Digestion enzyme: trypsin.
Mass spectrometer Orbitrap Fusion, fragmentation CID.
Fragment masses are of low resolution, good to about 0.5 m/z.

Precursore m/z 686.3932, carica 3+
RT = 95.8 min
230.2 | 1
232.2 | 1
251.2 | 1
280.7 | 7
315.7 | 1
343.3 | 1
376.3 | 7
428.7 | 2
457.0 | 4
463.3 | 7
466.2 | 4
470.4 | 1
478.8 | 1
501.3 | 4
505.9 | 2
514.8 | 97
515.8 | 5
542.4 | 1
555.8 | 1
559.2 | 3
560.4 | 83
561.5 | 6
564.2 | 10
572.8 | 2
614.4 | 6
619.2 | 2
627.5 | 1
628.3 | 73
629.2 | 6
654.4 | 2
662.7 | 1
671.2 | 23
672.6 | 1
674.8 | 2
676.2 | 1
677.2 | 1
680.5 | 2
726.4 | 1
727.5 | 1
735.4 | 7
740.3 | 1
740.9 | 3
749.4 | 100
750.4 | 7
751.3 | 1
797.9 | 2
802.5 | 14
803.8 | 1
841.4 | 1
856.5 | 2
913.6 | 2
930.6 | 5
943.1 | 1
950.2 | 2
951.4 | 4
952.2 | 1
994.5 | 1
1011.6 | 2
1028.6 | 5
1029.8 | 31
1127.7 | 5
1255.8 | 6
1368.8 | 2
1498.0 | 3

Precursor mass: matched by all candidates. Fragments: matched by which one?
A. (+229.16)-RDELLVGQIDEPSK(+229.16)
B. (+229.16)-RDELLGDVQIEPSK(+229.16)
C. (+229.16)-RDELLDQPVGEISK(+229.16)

Final answer: B, (+229.16)-RDELLGDVQIEPSK(+229.16). Matched b and y fragment ions: 17 for A, 29 for B and 12 for C.

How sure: 0.99
Marked peaks:
280.7 → y3 2+
376.3 → y1
463.3 → y2
501.3 → b2
514.8 → b7 2+
560.4 → y3
561.5 → y3 isotope
564.2 → b8 2+ or y8-H2O 2+
628.3 → b9 2+
680.5 → p-H2O 3+
749.4 → b11 2+
802.5 → y5
930.6 → y6
1028.6 → b7
1029.8 → y7
1127.7 → b8
1255.8 → b9
1368.8 → b10
1498.0 → b11